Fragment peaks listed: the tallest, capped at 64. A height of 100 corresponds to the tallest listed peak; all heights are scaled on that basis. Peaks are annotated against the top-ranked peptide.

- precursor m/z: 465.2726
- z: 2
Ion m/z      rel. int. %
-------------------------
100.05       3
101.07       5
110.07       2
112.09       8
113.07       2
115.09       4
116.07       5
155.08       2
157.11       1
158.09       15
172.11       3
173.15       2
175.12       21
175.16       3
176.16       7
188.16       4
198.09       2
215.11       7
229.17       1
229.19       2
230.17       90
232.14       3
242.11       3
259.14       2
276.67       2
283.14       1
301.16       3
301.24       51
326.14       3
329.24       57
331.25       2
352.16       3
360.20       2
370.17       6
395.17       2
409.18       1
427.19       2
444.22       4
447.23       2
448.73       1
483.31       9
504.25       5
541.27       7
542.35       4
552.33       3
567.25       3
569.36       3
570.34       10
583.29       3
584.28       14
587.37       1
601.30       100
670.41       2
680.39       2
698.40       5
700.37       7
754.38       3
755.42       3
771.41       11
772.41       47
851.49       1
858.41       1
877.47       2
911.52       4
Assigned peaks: 175.12 [y1 +R], 232.14 [y2 +G], 360.20 [y3 +Q], 447.23 [y4 +S], 504.25 [y5 +G], 601.30 [y6 +P], 301.16 [y6^2], 329.24 [b1 +(+229.16)-V], 483.31 [b3 +PG], 570.34 [b4 +S], 698.40 [b5 +Q], 755.42 [b6 +G], 157.11 [y1-H2O], 158.09 [y1-NH3], 215.11 [y2-NH3], 583.29 [y6-H2O], 584.28 [y6-NH3], 552.33 [b4-H2O], 680.39 [b5-H2O], 301.24 [a1], 542.35 [a4], 670.41 [a5], 155.08 [PG internal], 242.11 [PGS internal], 370.17 [PGSQ internal], 427.19 [PGSQG internal], 101.07 [Imm-Q], 112.09 [Imm-R-NH3], 230.17 [intact tag]
Matches: {"(+229.16)-VPGSQGR": "99%"}
Monoisotopic mass: 928.5293 Da
Mass error: +1.4 ppm
Protein's organism: Nematostella vectensis
Observed mass: 928.531 Da

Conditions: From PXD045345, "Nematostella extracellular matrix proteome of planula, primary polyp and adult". The sample was taken from Nematostella vectensis. Sample conditions: material: decellularized mesoglea (extracellular matrix). Digestion: trypsin. Instrument used: Q Exactive.